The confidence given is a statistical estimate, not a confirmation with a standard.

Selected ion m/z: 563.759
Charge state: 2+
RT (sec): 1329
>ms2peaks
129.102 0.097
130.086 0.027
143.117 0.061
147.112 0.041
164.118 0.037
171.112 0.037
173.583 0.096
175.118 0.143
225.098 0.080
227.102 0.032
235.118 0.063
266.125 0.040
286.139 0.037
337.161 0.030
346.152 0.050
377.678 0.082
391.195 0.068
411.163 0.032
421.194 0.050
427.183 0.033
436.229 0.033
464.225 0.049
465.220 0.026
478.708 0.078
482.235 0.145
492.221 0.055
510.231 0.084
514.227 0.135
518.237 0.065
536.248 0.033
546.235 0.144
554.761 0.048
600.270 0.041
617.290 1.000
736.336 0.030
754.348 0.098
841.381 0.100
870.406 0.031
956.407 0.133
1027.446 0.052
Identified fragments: 175.118 is y1; 391.195 is y3; 617.290 is y5; 754.348 is y6; 377.678 is y6^2; 841.381 is y7; 421.194 is y7^2; 956.407 is y8; 478.708 is y8^2; 1027.446 is y9; 514.227 is y9^2; 171.112 is b2; 286.139 is b3; 510.231 is b5; 492.221 is b5-18; 143.117 is a2; 482.235 is a5; 225.098 is int. SH; 227.102 is int. PE; 235.118 is int. HP; 411.163 is int. ADSH
First choice: VADSHPESER (confident)
Modifications: none
Explained intensity: 73%
Species: Mus musculus
Measured neutral mass: 1125.503 Da
Peptide ends: one end was not made by the enzyme

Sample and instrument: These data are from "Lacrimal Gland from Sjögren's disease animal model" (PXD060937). The analysed material came from Mus musculus. The proteins underwent trypsin digestion. Fragmentation was carried out by HCD, with Orbitrap Fusion ETD as the instrument.